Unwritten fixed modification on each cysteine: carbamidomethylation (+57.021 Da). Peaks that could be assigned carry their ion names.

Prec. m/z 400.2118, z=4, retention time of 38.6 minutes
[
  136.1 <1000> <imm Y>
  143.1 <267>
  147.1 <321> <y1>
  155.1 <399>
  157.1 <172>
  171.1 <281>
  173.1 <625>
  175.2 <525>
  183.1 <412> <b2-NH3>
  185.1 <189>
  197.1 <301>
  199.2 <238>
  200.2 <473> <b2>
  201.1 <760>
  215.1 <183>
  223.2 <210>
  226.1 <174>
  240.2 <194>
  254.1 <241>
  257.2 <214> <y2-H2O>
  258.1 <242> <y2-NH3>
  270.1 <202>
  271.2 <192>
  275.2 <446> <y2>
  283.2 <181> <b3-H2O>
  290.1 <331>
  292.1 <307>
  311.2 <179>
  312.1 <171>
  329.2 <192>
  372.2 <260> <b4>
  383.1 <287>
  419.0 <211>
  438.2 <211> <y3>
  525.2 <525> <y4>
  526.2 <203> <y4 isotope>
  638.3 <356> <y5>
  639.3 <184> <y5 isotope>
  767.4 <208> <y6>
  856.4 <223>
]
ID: AKTACEVAEISYKK (confidence 0.99)
PTMs: only the fixed ones | Formula: C69H116N18O23S | Theoretical neutral mass: 1596.8181 Da | Precursor mass error: -0.0 ppm | Share of listed intensity explained: 43% | Backbone bonds with an ion: 8 of 13 | Source protein: cAMP-activated global transcriptional regulator CRP (crp, P0ACK0) | Position in protein: 89-102 | Species: Escherichia coli | Measured neutral mass: 1596.818 Da | Order not fixed by the main ion series: A1-K2, T3-A4, C5-A8

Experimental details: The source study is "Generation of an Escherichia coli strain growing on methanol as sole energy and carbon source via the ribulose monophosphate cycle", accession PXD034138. Sample from Escherichia coli. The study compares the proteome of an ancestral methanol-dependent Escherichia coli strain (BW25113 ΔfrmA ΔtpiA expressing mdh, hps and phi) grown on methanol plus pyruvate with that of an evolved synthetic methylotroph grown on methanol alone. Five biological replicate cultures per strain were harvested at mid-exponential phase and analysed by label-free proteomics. Digest: trypsin. The measurements were made on Orbitrap Fusion Lumos. Fragment masses are of low resolution, good to about 0.5 m/z.